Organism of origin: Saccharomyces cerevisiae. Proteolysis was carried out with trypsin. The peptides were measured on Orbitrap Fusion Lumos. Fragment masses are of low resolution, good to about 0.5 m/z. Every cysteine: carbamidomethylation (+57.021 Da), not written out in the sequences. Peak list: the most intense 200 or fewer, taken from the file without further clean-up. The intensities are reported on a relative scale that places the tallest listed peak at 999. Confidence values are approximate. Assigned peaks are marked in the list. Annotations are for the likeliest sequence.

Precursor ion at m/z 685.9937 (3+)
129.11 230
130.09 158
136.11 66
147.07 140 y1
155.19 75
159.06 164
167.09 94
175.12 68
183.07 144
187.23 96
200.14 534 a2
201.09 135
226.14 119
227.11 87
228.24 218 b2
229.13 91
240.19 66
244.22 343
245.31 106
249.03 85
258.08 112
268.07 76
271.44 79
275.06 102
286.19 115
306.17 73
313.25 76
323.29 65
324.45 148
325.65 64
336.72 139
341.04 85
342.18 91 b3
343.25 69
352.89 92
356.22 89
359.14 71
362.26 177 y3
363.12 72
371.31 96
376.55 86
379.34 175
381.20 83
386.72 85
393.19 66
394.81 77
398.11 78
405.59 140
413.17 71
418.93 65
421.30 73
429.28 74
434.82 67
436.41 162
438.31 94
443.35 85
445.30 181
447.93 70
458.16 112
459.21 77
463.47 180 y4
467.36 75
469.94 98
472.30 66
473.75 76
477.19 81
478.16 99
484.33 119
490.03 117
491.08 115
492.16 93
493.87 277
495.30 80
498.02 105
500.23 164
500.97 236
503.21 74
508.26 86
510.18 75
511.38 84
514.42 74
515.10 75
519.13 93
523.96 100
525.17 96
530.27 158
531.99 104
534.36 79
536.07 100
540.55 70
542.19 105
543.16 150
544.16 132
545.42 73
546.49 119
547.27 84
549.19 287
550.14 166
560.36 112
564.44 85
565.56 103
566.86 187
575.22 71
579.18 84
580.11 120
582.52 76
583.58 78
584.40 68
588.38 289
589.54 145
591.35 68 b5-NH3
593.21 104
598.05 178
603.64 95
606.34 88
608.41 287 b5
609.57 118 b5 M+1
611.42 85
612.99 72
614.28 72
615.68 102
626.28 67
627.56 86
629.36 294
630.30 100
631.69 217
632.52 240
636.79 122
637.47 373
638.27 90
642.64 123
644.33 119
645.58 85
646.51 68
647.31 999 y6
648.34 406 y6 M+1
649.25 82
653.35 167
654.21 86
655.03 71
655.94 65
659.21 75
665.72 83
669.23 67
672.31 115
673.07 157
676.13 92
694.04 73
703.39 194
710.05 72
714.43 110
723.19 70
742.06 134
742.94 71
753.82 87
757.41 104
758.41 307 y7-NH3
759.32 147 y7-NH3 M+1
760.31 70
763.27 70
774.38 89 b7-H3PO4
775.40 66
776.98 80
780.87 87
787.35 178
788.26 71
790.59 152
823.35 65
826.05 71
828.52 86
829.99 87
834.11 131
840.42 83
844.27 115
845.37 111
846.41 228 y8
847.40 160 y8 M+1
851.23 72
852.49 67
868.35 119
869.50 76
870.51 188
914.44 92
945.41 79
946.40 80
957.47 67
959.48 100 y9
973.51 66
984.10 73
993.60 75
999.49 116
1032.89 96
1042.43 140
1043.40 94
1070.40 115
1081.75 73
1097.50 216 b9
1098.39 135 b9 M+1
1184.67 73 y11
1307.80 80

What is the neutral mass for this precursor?
From (m/z − 1.00728) × 3 we get 2054.959 Da.

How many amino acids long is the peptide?
Residues: 18.

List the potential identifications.
NLNEHPS(+79.97)PQIAQPSTSQK
Assignment confidence: 99%